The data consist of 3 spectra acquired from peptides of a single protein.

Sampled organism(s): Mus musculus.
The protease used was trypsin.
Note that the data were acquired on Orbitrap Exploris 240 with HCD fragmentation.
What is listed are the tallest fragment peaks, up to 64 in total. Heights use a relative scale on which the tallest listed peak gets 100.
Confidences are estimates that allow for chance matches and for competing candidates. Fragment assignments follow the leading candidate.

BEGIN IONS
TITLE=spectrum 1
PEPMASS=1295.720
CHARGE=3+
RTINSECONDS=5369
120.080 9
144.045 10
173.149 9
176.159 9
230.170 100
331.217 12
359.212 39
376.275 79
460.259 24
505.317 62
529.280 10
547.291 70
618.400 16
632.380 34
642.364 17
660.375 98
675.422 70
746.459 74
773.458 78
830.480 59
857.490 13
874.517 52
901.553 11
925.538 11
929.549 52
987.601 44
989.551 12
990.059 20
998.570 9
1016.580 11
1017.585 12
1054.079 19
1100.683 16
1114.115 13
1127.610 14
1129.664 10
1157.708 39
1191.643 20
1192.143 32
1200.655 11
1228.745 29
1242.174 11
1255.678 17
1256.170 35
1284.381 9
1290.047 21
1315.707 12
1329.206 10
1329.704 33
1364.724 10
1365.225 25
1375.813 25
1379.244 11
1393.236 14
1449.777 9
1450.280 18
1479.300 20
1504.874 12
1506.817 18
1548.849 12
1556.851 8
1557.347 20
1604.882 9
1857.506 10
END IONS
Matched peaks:
ion	m/z
y1	376.275
y2	505.317
y3	618.400
y4	675.422
y5	746.459
y6	874.517
y7	987.601
y8	1100.683
y9	1157.708
y10	1228.745
y11	1375.813
y25²⁺	1556.851
b1	359.212
b2	460.259
b3	547.291
b4	660.375
b5	773.458
b6	830.480
b7	929.549
b8	1016.580
b9	1129.664
b15²⁺	989.551
b16²⁺	1054.079
b17²⁺	1127.610
b18²⁺	1191.643
b19²⁺	1255.678
b20²⁺	1329.206
b21²⁺	1364.724
b22²⁺	1393.236
b23²⁺	1449.777
y6-NH3	857.490
y26-NH3²⁺	1604.882
b3-H2O	529.280
b4-H2O	642.364
b8-H2O	998.570
a1	331.217
a4	632.380
a7	901.553
p-NH3³⁺	1290.047
imm. F	120.080
cleaved tag	230.170
b15²⁺ iso1	990.059
b8 iso1	1017.585
b18²⁺ iso1	1192.143
b19²⁺ iso1	1256.170
b21²⁺ iso1	1365.225
b23²⁺ iso1	1450.280
y25²⁺ iso1	1557.347
Top candidate: [TMT6plex]-ETSIIGVSLSSSTK[TMT6plex]EEFQQFAGLLQAGIEK[TMT6plex]
Estimated probability: 0.99

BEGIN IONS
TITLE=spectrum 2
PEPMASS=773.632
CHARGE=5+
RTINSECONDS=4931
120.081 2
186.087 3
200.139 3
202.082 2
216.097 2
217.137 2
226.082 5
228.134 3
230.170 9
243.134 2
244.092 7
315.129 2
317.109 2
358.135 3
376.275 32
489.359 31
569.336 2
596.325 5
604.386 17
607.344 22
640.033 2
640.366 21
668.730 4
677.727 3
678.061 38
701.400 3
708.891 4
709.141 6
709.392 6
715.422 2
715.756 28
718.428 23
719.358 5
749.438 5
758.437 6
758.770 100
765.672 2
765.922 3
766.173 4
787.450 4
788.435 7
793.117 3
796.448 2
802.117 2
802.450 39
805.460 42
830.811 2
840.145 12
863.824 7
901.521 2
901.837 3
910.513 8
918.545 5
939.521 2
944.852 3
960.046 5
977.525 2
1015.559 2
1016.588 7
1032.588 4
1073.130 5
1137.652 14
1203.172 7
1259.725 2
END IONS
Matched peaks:
ion	m/z
y1	376.275
y2	489.359
y3	604.386
y4	718.428
y5	805.460
y6	918.545
y7	1032.588
b5	719.358
b7²⁺	596.325
b11²⁺	910.513
b11³⁺	607.344
b12²⁺	960.046
b12³⁺	640.366
b13²⁺	1016.588
b13³⁺	678.061
b14²⁺	1073.130
b14³⁺	715.756
b15²⁺	1137.652
b15³⁺	758.770
b16²⁺	1203.172
b16³⁺	802.450
b17²⁺	1259.725
b17³⁺	840.145
b18³⁺	863.824
b19³⁺	901.837
b20³⁺	944.852
y4-NH3	701.400
y5-H2O	787.450
y5-NH3	788.435
y6-NH3	901.521
y7-NH3	1015.559
int. AN	186.087
int. NL-CO	200.139
int. SN	202.082
int. NE-CO	216.097
int. NE-H2O	226.082
int. NL	228.134
int. IE	243.134
int. NE	244.092
int. ANE	315.129
int. SND	317.109
int. NEN	358.135
cleaved tag	230.170
Top candidate: [TMT6plex]-MSVGDK[TMT6plex]DK[TMT6plex]GVDVIIEMLANENLSNDLK[TMT6plex]
Estimated probability: 0.99

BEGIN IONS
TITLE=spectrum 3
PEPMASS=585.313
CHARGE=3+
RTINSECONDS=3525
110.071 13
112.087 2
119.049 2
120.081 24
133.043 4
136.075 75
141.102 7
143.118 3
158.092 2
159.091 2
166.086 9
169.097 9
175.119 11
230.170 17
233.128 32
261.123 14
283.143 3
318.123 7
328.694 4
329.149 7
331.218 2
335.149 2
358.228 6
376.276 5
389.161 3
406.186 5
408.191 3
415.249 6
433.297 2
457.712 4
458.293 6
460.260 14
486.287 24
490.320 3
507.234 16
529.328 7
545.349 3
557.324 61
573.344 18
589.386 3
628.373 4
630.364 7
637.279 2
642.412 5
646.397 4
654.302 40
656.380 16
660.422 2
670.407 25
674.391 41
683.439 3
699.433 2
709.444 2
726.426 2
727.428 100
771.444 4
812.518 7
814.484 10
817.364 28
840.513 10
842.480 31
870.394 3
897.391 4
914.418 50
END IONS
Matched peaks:
ion	m/z
y1	175.119
y2	335.149
y3	406.186
y4	507.234
y5	654.302
y6	817.364
y7	914.418
y7²⁺	457.712
b1	358.228
b2	415.249
b3	486.287
b4	557.324
b5	670.407
b6	727.428
b7	840.513
y1-NH3	158.092
y2-NH3	318.123
y3-NH3	389.161
y5-NH3	637.279
y7-NH3	897.391
a3	458.293
a4	529.328
a5	642.412
a6	699.433
a7	812.518
int. PY-CO	233.128
int. PY	261.123
int. PYF	408.191
imm. R-NH3	112.087
imm. F	120.081
imm. C(cam)	133.043
imm. Y	136.075
cleaved tag	230.170
Top candidate: [TMT6plex]-QGAALGIPYFTAC[Carbamidomethyl]R
Estimated probability: 0.99
Likely interfering peptide: [TMT6plex]-TELTPAYF/2 at m/z 585.82, with y1 166.086, y2 329.149, b2 460.260, b3 573.344, b4 674.391, b5 771.444, b6 842.480

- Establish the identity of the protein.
  Quinone oxidoreductase (Cryz, P47199).

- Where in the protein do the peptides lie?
  QGAALGIPYFTACR (125-138), MSVGDKDKGVDVIIEMLANENLSNDLK (211-237), ETSIIGVSLSSSTKEEFQQFAGLLQAGIEK (265-294).

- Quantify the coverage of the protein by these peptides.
  71 of 331 residues, which is 21%.